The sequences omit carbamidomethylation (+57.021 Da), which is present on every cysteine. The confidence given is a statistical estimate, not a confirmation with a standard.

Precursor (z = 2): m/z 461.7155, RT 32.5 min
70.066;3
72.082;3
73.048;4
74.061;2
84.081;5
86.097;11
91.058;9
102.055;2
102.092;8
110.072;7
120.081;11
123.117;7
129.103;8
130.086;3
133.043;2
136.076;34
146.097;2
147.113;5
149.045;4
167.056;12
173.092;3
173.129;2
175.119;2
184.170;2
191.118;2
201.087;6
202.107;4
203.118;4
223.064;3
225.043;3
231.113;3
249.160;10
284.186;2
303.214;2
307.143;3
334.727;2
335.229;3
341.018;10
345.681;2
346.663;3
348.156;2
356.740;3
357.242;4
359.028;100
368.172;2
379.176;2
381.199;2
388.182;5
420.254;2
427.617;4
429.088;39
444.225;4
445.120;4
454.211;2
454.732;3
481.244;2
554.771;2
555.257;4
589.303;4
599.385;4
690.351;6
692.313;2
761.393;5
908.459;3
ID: no reliable match
Observed mass: 921.416 Da

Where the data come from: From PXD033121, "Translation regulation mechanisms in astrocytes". The sample material stems from Mus musculus. Proteolytic enzyme: trypsin. Which instrument and fragmentation? Q Exactive HF and HCD.